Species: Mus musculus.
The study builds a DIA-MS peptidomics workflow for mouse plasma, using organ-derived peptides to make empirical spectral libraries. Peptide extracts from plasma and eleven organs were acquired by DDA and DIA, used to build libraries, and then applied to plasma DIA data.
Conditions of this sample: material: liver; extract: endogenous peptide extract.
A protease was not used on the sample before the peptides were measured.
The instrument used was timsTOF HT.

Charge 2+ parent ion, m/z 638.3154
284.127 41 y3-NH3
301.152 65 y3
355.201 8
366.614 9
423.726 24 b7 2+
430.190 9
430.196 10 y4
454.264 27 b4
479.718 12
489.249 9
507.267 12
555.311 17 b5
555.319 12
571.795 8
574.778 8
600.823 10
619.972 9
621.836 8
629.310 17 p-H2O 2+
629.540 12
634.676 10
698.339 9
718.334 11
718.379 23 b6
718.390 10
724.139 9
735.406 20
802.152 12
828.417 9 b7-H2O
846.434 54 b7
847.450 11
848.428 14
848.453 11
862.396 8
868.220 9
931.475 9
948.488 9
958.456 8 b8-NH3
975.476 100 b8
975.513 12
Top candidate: KPDITYQEPQG (prob. 99%)
Modified residues: none | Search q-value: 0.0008 | Measured neutral mass: 1274.616 Da